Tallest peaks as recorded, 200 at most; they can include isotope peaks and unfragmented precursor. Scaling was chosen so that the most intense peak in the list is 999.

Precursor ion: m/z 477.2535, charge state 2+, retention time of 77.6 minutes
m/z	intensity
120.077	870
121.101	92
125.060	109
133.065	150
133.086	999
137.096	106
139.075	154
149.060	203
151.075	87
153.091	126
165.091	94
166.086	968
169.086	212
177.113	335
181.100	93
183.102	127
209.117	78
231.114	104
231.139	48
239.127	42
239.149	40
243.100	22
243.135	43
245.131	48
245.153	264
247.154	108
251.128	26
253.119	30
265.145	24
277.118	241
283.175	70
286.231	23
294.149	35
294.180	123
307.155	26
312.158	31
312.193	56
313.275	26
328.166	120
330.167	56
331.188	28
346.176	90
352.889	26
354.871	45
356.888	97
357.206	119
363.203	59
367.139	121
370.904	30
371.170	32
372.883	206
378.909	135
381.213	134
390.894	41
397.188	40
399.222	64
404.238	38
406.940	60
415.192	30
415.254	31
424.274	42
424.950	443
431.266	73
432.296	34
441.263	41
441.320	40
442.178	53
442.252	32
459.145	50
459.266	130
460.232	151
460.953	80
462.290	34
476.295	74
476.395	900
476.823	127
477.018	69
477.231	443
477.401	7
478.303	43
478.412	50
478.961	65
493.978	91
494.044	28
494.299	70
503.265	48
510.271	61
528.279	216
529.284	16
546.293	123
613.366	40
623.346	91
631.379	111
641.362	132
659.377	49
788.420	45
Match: FPTISLEF (confidence 99%)
Mods: none; Formula: C47H68N8O13; Calculated monoisotopic mass: 952.4906 Da; Explained intensity: 23%; Taxon: Homo sapiens; Residues the ladder does not order: F1-P2
Fragment annotation: [(166.086, "y1"), (245.131, "b2"), (277.118, "y2-H2O"), (294.180, "internal PTI-H2O"), (312.158, "internal SLE-H2O"), (312.193, "internal PTI"), (328.166, "b3-H2O"), (330.167, "internal SLE"), (346.176, "b3"), (399.222, "internal PTIS"), (415.254, "internal TISL"), (431.266, "a4"), (459.266, "b4"), (528.279, "b5-H2O"), (529.284, "b5-H2O+i"), (546.293, "b5"), (631.379, "a6"), (641.362, "b6-H2O"), (659.377, "b6"), (788.420, "b7")]

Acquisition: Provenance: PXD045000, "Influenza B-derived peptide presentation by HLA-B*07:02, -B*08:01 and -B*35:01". Sampled organism(s): Homo sapiens. Sample details: strain: C1R.B*35:01; material: B-lymphoblastoid cells; genotype: transfected with HLA-B*35:01; treatment: uninfected; extract: HLA class I peptides immunopurified with W6/32 antibody; fraction: pool 4. Protease digestion: not performed. Measurements were performed with Q Exactive as the instrument.